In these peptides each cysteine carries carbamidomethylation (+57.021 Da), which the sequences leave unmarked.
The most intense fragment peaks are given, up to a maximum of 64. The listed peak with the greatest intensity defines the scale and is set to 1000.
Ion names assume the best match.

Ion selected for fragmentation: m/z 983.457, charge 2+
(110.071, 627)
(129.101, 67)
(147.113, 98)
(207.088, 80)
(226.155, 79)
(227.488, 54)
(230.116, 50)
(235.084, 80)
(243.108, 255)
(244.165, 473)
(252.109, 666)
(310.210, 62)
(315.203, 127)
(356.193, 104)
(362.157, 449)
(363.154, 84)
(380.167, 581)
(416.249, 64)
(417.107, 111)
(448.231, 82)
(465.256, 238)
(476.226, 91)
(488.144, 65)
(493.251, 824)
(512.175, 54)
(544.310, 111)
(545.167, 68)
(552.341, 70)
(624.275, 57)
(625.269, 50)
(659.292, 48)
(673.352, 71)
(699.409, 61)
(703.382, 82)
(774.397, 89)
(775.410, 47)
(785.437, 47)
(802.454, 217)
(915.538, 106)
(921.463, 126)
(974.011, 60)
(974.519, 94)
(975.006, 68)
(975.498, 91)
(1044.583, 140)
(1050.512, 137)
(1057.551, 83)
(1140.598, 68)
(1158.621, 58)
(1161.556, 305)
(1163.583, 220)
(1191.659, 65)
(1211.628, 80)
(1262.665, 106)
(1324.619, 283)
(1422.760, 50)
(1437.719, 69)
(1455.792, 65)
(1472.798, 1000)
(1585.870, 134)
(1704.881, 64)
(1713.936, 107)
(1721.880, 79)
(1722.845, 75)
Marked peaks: 975.498 = y8, 1161.556 = y10 +GE, 1324.619 = y11 +Y, 1437.719 = y12 +L, 1722.845 = y15 +GNN, 512.175 = b6-17, 624.275 = b7-18, 625.269 = b7-17
Best hit: EGGGNNLYGEEMVQALER (confidence 0.90)
Chemical formula: C81H128N24O31S
Monoisotopic mass: 1964.8898 Da
Protein: Glutathione synthetase (GSS, Q5EAC2)
Location: 368-385
Order not fixed by the main ion series: E1-G3, G4-N6, G9-E10, E11-R18

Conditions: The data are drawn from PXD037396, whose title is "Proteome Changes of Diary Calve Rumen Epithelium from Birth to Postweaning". Organism: Bos taurus. The study follows how the rumen epithelium of dairy calves changes in protein make-up from birth to after weaning. Male Holstein calves were sampled at day 0, 30, 60 and 90 of age, five per age. Their rumen epithelium was profiled by label-free shotgun proteomics. Recorded for this sample: strain: Holstein; material: rumen epithelium. Digest: trypsin. Instrument and fragmentation method: Q Exactive HF, HCD.